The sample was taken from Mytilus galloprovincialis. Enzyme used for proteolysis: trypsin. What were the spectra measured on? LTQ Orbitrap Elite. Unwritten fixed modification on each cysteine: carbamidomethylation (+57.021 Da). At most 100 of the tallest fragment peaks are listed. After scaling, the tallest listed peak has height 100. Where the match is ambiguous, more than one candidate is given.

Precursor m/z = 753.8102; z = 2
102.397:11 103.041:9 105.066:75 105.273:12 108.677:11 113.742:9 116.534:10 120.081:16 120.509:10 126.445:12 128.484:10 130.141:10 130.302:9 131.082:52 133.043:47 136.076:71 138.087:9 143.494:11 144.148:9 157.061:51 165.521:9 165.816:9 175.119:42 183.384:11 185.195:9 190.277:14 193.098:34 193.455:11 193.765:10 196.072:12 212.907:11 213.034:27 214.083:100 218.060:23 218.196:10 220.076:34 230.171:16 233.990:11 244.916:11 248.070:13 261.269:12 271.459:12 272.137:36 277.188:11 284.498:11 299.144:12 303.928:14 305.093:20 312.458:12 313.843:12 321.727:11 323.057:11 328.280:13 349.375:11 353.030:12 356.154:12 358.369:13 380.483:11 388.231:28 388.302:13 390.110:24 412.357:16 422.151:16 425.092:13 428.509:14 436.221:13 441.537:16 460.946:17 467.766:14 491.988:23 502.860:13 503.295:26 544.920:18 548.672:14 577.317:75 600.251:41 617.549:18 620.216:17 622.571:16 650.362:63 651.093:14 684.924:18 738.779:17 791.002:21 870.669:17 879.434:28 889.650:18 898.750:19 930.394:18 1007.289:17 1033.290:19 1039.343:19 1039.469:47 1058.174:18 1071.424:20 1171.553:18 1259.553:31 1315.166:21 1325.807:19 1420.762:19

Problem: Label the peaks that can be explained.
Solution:
175.119  y1 +R
503.295  y4 +TIN
650.362  y5 +F
879.434  y7 +ND
1039.469  y8 +C
1259.553  y10 +GY
248.070  b2 +SC
305.093  b3 +G
272.137  y2-17
220.076  a2
390.110  int. CND
120.081  immonium F
133.043  immonium C(cam)
136.076  immonium Y

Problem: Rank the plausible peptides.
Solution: {"SCGYCNDFTINR": "99%"}

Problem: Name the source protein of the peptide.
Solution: Metalloendopeptidase (MGAL_10B038792, A0A8B6CNH6), residues 431 to 442.